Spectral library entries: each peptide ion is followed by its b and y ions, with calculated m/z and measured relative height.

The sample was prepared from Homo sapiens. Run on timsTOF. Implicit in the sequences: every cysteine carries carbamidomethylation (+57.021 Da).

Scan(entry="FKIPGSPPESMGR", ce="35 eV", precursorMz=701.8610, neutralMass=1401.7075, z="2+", peakList={1014.467: (100, "y10+"), 276.171: (36, "b2+"), 630.361: (29, "b6+"), 389.255: (27, "b3+"), 363.181: (24, "y3+"), 917.415: (23, "y9+"), 676.308: (17, "y6+"), 450.213: (14, "y4+"), 773.361: (14, "y7+"), 579.255: (9, "y5+"), 1127.551: (9, "y11+"), 860.393: (8, "y8+")})

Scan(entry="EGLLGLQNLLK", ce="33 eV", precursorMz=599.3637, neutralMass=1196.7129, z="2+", peakList={785.488: (100, "y7+"), 898.572: (52, "y8+"), 615.382: (33, "y5+"), 300.155: (30, "b3+"), 728.466: (17, "y6+"), 470.261: (16, "b5+"), 487.324: (14, "y4+"), 583.345: (12, "b6+"), 373.281: (11, "y3+"), 1068.678: (10, "y10+"), 260.197: (9, "y2+"), 711.404: (9, "b7+"), 413.239: (7, "b4+"), 1051.615: (5, "b10+"), 1011.656: (5, "y9+")})

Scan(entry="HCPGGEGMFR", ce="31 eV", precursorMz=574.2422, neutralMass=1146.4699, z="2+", peakList={850.388: (100, "y8+"), 1010.418: (33, "y9+"), 298.097: (22, "b2+"), 395.150: (19, "b3+"), 453.228: (18, "y3+"), 639.292: (17, "y5+"), 638.235: (16, "b6+"), 510.249: (10, "y4+"), 753.335: (8, "y7+"), 696.313: (8, "y6+"), 826.297: (8, "b8+")})

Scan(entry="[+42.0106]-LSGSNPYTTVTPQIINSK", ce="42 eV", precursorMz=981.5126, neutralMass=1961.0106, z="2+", peakList={387.187: (100, "b4+"), 799.467: (96, "y7+"), 574.356: (84, "y5+"), 234.145: (78, "y2+"), 900.515: (73, "y8+"), 1100.631: (70, "y10+"), 1163.558: (63, "b11+"), 761.346: (62, "b7+"), 862.394: (61, "b8+"), 598.283: (50, "b6+"), 501.230: (48, "b5+"), 348.188: (46, "y3+"), 1201.679: (37, "y11+"), 999.583: (31, "y9+"), 1461.795: (26, "y13+"), 702.414: (25, "y6+"), 461.272: (24, "y4+")})

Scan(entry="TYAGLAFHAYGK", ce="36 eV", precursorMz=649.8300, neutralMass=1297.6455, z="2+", peakList={963.505: (100, "y9+"), 575.294: (71, "y5+"), 906.483: (63, "y8+"), 793.399: (52, "y7+"), 722.362: (46, "y6+"), 265.118: (43, "b2+"), 861.425: (39, "b8+"), 336.155: (39, "b3+"), 393.177: (35, "b4+"), 438.235: (34, "y4+"), 1034.542: (33, "y10+"), 577.298: (29, "b6+"), 506.261: (25, "b5+"), 367.198: (24, "y3+"), 932.462: (21, "b9+"), 724.366: (20, "b7+"), 1095.526: (17, "b10+")})

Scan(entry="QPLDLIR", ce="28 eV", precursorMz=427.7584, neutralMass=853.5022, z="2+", peakList={629.398: (100, "y5+"), 516.314: (79, "y4+"), 401.287: (27, "y3+"), 288.203: (20, "y2+"), 680.398: (12, "b6+"), 726.451: (12, "y6+")})

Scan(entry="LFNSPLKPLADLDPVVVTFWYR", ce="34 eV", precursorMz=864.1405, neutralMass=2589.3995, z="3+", peakList={712.893: (100, "b13++"), 583.821: (68, "y9++"), 655.379: (39, "b12++"), 761.419: (38, "b14++"), 772.378: (37, "y5+"), 598.837: (30, "b11++"), 970.515: (28, "y7+"), 261.160: (25, "b2+"), 871.446: (22, "y6+"), 338.182: (22, "y2+"), 462.235: (21, "b4+"), 910.022: (20, "b17++"), 524.262: (19, "y3+"), 810.953: (18, "b15++"), 1034.080: (18, "b19++"), 641.335: (18, "y10++"), 800.466: (18, "b7+"), 860.488: (18, "b16++"), 1196.667: (17, "b11+"), 671.330: (16, "y4+"), 960.546: (16, "b18++"), 1010.603: (14, "b9+"), 1309.751: (13, "b12+"), 1424.778: (13, "b13+"), 1281.663: (12, "y10+"), 1166.636: (12, "y9+"), 1165.631: (11, "y20++"), 1069.583: (10, "y8+"), 672.372: (9, "b6+"), 1081.641: (7, "b10+")})